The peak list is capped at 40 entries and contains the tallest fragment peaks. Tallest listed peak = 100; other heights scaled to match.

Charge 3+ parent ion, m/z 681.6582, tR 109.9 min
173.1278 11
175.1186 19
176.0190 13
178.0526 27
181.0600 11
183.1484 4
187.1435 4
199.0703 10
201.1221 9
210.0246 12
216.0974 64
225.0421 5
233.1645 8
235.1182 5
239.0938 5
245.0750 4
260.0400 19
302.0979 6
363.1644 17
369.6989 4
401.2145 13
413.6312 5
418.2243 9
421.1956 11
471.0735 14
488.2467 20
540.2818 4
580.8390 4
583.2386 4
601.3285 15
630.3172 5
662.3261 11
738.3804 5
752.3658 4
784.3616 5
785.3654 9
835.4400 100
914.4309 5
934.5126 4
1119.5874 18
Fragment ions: 175.1186 = y1, 401.2145 = y3, 488.2467 = y4, 601.3285 = y5, 738.3804 = y6, 369.6989 = y6++, 835.4400 = y7, 418.2243 = y7++, 934.5126 = y8, 1119.5874 = y11, 662.3261 = y13++, 784.3616 = y15++, 914.4309 = y17++, 216.0974 = b2, 363.1644 = b3, 752.3658 = y15-CH4SO++, 199.0703 = b2-NH3, 173.1278 = LS-CO internal, 201.1221 = LS internal, 235.1182 = PH internal, 245.0750 = DE internal, 302.0979 = DEG internal
Suggested sequence: SQFLDEGM(+15.99)GGAVPHLSPER - near certain
Calculated monoisotopic mass: 2041.9527 Da | Error: +0.0 ppm | Bond coverage: 12 of 18 | From protein: Metalloreductase STEAP2 (Steap2, Q8BWB6) | Protein positions: 467-485 | Taxon: Mus musculus | Observed mass: 2041.953 Da | Residues the ladder does not order: S1-Q2, D5-E6, G7-M8, G9-A11, P17-E18

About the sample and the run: The sample was obtained from Mus musculus. Sample details: strain: conditionally immortalized mouse podocyte line; material: differentiated podocytes (cultured cells); treatment: dasatinib; dose: 2 µM; time: 1 h treatment; extract: phosphotyrosine immunoprecipitation, in-gel trypsin digest. Digestion: trypsin. Acquisition instrument: Q Exactive.